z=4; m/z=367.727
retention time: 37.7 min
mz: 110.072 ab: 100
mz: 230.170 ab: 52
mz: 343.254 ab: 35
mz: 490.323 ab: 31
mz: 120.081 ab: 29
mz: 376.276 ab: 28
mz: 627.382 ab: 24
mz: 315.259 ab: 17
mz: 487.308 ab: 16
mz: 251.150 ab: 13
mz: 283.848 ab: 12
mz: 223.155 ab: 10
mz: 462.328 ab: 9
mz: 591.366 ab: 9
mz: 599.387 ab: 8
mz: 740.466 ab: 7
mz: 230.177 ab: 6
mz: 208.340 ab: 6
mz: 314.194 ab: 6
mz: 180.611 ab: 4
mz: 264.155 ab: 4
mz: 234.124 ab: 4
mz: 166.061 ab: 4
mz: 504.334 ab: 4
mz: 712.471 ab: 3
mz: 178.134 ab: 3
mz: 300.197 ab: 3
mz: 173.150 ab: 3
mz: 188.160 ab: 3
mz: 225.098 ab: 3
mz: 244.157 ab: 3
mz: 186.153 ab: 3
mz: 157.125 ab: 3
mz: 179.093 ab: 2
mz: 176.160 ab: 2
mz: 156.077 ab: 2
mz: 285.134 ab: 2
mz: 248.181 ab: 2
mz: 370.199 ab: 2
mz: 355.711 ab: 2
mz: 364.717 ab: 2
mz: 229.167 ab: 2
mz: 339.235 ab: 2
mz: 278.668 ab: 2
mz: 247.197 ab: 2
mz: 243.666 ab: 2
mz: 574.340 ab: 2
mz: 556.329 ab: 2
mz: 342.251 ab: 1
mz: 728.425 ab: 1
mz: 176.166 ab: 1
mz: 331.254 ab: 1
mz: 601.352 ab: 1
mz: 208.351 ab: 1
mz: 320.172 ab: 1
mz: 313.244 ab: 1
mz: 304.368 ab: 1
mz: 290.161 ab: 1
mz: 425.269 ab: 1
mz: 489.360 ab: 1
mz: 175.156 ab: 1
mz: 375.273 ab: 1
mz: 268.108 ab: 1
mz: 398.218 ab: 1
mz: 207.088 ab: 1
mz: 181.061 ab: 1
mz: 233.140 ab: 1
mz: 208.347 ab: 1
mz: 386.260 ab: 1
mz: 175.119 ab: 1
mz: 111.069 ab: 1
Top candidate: (+229.16)-LFHLHSQK(+229.16)
Probability correct: 0.99
Formula: C63[13C]8H112N16[15N]2O15 | Calculated mass: 1466.8764 Da | Explained intensity: 80% | Bonds covered: 7 of 7 | Protein: Lymphocyte antigen 75 (LY75, O60449) | Protein positions: 75-82
Peak labels: 376.276 [y1] | 504.334 [y2] | 591.366 [y3] | 728.425 [y4] | 364.717 [y4^2+] | 343.254 [b1] | 490.323 [b2] | 627.382 [b3] | 314.194 [b3^2+] | 740.466 [b4] | 487.308 [y2-NH3] | 244.157 [y2-NH3^2+] | 574.340 [y3-NH3] | 355.711 [y4-H2O^2+] | 315.259 [a1] | 462.328 [a2] | 599.387 [a3] | 712.471 [a4] | 207.088 [internal HS-H2O] | 223.155 [internal HL-CO] | 225.098 [internal HS] | 251.150 [internal HL] | 285.134 [internal FH] | 398.218 [internal FHL] | 110.072 [Imm-H] | 120.081 [Imm-F] | 230.170 [cleaved tag]

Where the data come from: Sample from Homo sapiens. Sample details: run type: fraction series; material: cells; fraction: 8. The protein sample was treated with trypsin for digestion. Mass spectrometer Q Exactive HF, fragmentation HCD.